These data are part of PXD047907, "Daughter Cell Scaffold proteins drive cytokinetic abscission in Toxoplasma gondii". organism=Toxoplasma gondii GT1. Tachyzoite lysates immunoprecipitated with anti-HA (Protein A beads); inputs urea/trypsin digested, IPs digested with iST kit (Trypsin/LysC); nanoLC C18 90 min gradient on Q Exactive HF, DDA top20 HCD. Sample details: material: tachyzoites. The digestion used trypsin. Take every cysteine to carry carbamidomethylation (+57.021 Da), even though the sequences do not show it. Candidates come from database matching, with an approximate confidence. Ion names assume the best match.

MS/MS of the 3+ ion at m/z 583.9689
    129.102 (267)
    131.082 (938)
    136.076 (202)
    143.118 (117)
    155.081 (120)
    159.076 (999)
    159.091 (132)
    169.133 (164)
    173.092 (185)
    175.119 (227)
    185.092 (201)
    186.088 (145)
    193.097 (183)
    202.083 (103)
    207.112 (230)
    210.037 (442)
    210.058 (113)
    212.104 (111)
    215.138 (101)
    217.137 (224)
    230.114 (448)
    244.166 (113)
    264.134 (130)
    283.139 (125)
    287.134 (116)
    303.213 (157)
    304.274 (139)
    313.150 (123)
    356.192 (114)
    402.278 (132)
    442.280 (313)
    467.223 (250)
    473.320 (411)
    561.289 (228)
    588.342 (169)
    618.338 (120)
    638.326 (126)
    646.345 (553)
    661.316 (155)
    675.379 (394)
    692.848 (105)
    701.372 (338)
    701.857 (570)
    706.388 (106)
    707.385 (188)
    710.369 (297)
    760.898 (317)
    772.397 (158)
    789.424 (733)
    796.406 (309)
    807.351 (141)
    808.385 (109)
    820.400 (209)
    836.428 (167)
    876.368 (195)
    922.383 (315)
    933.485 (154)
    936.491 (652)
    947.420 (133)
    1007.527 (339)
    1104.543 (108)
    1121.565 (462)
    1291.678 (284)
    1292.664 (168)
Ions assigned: 129.102 y1-H2O; 131.082 a2; 155.081 int(AT-H2O); 159.076 b2; 173.092 int(AT); 186.088 int(QG); 202.083 int(NS); 212.104 b3-H2O; 230.114 b3; 287.134 int(TQG); 303.213 y2; 313.150 b4-H2O; 356.192 int(GLNA); 402.278 y3; 473.320 y4; 561.289 y10++; 588.342 y5; 646.345 y12++; 675.379 y6; 701.372 y13-H2O++; 701.857 y13-NH3++; 710.369 y13++; 760.898 y14++; 772.397 y7-NH3; 789.424 y7; 796.406 y15++; 936.491 y8; 1007.527 y9; 1104.543 y10-NH3; 1121.565 y10; 1291.678 y12
Match: SAATQGLNAFNSDAVRK
Conf.: confident
Lower-ranked matches: none
Molecular formula: C73H120N24O26; Backbone bonds with an ion: 13 of 16; Organism: Toxoplasma gondii; Neutral mass: 1748.885 Da; Stretches of unproven order: S1-A2, G6-L7, R16-K17